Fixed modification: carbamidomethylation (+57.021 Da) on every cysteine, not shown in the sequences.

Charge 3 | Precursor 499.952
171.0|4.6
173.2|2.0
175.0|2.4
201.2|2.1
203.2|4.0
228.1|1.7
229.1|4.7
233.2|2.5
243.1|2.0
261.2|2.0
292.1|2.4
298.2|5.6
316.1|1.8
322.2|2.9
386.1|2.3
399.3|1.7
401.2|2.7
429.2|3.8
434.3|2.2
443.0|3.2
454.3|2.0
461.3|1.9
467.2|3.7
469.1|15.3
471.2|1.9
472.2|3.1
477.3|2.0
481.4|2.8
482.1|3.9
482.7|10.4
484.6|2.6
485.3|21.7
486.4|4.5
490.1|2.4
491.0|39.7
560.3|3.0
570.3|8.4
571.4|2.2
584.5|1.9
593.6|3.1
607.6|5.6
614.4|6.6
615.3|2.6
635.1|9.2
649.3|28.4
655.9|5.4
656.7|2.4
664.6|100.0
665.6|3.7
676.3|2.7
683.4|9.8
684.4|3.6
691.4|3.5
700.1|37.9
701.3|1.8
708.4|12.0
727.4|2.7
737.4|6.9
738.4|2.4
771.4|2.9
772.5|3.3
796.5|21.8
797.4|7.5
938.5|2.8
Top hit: VANKFPNLEPQIK
Est. probability: 0.99
Mods: none | Chemical formula: C69H112N18O19 | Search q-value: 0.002 | Source protein: YdhG-like domain-containing protein (HNR31_001921, A0A7V9Z6Y1) | Residues: 27-39 | Organism: Thermaerobacillus caldiproteolyticus | Precursor neutral mass: 1496.834 Da | Residues the ladder does not order: K4-F5, P6-N7, P10-K13
Assignments:
485.3 → y4
614.4 → y5
727.4 → y6
938.5 → y8
607.6 → y10++
664.6 → y11++
700.1 → y12++
171.0 → b2
560.3 → b5
771.4 → b7
486.4 → y4 13C
615.3 → y5 13C

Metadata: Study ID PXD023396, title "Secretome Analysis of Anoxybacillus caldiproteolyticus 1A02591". Taxonomy: Thermaerobacillus caldiproteolyticus. Experimental condition: strain: 1A02591; material: culture supernatant (secretome); medium: casein medium (0.3% casein, 0.2% yeast extract, artificial seawater, pH 7.5); time: 12 h growth at 55°C; extract: TCA/acetone precipitated proteins, trypsin digest; genome: JAEILW000000000. The protease here was trypsin. Instrument: LTQ Orbitrap Elite; fragmentation: CID. Fragments were measured at unit resolution, so match them within 0.5 m/z.